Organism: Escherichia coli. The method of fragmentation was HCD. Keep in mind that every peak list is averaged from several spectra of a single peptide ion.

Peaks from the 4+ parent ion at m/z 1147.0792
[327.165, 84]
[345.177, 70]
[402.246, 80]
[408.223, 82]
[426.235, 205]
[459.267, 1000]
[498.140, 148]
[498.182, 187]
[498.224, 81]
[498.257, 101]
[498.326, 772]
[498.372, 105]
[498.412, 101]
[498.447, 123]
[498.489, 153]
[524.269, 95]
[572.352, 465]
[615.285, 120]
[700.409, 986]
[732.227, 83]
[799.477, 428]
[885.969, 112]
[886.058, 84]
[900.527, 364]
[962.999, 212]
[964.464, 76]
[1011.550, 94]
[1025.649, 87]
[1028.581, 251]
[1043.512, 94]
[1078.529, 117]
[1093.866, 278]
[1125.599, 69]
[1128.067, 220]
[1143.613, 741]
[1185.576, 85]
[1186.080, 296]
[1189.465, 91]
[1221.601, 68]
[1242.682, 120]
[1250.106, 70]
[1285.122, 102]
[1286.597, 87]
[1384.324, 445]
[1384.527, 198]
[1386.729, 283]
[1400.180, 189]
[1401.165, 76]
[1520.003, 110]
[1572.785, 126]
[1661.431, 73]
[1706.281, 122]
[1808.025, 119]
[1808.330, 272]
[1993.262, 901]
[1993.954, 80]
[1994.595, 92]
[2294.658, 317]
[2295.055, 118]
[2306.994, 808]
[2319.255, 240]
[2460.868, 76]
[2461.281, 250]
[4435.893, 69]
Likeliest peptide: LSSAAALADTTTVNGGTVHFKGEVVNAAC(cam)AVDAGSVDQTVQLGQVR (prob. 0.90)
Theoretical neutral mass: 4584.2878 Da
Intensity explained: 36%
Bonds covered: 12 of 45
Peak labels:
- 402.246: y3
- 459.267: y4
- 572.352: y5
- 700.409: y6
- 799.477: y7
- 900.527: y8
- 1011.550: y9-NH3
- 1028.581: y9
- 1043.512: b32(3+)
- 1125.599: y10-H2O
- 1143.613: y10
- 1242.682: y11
- 1386.729: y13
- 1572.785: y15